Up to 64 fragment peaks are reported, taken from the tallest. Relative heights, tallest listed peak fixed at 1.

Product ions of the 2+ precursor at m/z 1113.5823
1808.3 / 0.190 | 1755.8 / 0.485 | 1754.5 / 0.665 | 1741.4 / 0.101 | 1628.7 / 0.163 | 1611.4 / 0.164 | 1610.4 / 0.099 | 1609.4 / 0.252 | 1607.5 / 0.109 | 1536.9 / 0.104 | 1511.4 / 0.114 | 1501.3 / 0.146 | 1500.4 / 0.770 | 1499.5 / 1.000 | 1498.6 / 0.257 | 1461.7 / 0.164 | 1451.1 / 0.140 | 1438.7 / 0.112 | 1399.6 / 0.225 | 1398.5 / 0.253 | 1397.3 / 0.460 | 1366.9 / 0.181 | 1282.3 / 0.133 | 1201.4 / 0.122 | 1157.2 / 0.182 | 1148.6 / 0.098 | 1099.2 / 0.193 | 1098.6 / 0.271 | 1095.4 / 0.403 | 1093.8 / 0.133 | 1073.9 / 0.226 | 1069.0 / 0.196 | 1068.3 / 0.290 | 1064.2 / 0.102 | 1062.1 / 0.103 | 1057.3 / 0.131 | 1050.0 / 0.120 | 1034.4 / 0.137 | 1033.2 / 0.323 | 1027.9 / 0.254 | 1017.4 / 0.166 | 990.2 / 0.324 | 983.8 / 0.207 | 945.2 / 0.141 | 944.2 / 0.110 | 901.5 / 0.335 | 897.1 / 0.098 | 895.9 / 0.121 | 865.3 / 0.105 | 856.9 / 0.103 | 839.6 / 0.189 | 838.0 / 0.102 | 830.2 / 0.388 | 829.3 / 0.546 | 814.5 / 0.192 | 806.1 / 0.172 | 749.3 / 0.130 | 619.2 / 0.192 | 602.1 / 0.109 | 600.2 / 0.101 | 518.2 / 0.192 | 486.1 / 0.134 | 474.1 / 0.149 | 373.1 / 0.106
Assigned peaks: 373.1 b3 | 486.1 b4 | 602.1 y5-17 | 619.2 y5 | 806.1 b7-18 | 814.5 y15^2+ | 829.3 y7 | 944.2 y8 | 1282.3 b12 | 1397.3 b13 | 1398.5 b13 iso1 | 1499.5 y14 | 1500.4 y14 iso1 | 1607.5 b15 | 1754.5 b16
Interpretation: WADIIKPGSVNTDPIFPNNK
Chance of being right: 90%
Molecular formula: C102H156N26O30
Calculated mass: 2225.1481 Da
Precursor mass error: +0.9 ppm
Intensity explained: 35%
Backbone bonds with an ion: 8 of 19
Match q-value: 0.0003
Measured neutral mass: 2225.150 Da
Stretches of unproven order: W1-D3, P7-T12, P14-I15, P17-K20

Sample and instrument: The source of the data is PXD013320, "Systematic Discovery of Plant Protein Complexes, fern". organism=Ceratopteris richardii. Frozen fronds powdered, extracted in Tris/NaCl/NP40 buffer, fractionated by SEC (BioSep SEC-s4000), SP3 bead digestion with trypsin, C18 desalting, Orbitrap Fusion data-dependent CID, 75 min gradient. Sample details: run type: fraction series; material: frond extract; extract: native extract, size exclusion chromatography. For digestion, trypsin was used. Note that the instrument was Orbitrap Fusion. Fragment masses are of low resolution, good to about 0.5 m/z.